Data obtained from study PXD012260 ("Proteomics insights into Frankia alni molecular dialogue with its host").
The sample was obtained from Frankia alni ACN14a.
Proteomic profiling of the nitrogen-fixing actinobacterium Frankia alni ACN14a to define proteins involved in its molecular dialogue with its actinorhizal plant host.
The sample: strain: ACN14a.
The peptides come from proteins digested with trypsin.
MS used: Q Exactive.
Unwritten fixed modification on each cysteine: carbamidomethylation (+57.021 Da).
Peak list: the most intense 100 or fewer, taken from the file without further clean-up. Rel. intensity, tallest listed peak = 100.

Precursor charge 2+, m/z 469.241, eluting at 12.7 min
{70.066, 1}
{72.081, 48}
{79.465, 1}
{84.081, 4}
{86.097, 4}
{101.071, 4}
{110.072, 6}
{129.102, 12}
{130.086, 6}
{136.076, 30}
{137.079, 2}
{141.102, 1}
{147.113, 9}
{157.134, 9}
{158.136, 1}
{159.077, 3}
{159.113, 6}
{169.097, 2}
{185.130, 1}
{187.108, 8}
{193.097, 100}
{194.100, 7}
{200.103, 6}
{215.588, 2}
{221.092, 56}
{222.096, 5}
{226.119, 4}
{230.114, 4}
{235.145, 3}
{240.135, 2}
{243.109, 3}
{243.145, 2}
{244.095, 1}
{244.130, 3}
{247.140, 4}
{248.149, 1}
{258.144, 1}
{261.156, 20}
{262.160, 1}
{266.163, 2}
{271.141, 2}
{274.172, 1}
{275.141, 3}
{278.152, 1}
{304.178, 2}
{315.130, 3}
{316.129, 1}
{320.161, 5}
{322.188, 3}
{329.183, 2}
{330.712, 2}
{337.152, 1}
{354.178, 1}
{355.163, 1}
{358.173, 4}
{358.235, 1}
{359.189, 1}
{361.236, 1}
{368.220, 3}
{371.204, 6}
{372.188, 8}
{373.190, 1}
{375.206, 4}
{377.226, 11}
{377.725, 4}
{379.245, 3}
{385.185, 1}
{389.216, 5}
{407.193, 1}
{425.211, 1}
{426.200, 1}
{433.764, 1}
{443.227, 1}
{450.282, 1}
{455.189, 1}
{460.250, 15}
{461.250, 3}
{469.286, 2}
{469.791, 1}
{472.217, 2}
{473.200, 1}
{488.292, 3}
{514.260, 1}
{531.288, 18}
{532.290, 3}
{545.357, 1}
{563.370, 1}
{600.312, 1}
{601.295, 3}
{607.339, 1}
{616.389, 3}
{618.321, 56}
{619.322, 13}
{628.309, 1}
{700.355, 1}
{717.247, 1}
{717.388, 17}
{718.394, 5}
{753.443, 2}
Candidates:
1. GYVSAAQNK (99%)
PTMs: none; Elemental formula: C40H64N12O14; Bonds covered: 7 of 8; Protein match: DNA-directed RNA polymerase subunit alpha (rpoA, Q0RRP3); Residues: 145-153
Fragment ions:
immonium V: 72.08
immonium K-NH3: 84.08
immonium Q: 101.07
y1-H2O: 129.10
y1-NH3: 130.09
immonium Y: 136.08
immonium Y iso1: 137.08
y1: 147.11
internal-SA: 159.08
internal-VS-CO: 159.11
internal-VS-H2O: 169.10
internal-VS: 187.11
a2: 193.10
a2 iso1: 194.10
internal-AQ: 200.10
b2: 221.09
b2 iso1: 222.10
internal-SAA: 230.11
internal-VSA-H2O: 240.14
internal-QN: 243.11
y2-H2O: 243.15
y2-NH3: 244.13
internal-VSA: 258.14
y2: 261.16
y2 iso1: 262.16
internal-AAQ: 271.14
b3: 320.16
internal-VSAA: 329.18
internal-SAAQ: 358.17
y3-H2O: 371.20
y3-NH3: 372.19
y3-NH3 iso1: 373.19
internal-AAQN: 385.19
y3: 389.22
b4: 407.19
y4-NH3: 443.23
y4: 460.25
y4 iso1: 461.25
y5-NH3: 514.26
y5: 531.29
y5 iso1: 532.29
y6-H2O: 600.31
y6-NH3: 601.30
y6: 618.32
y6 iso1: 619.32
y7-NH3: 700.36
y7: 717.39
y7 iso1: 718.39
Apparently also in the isolation window: AIHKLPMK (2+), giving b2 185.13, y2 278.15, b3 322.19, y3 375.21, b4 450.28, y4 488.29, b5 563.37, y5 616.39, y6 753.44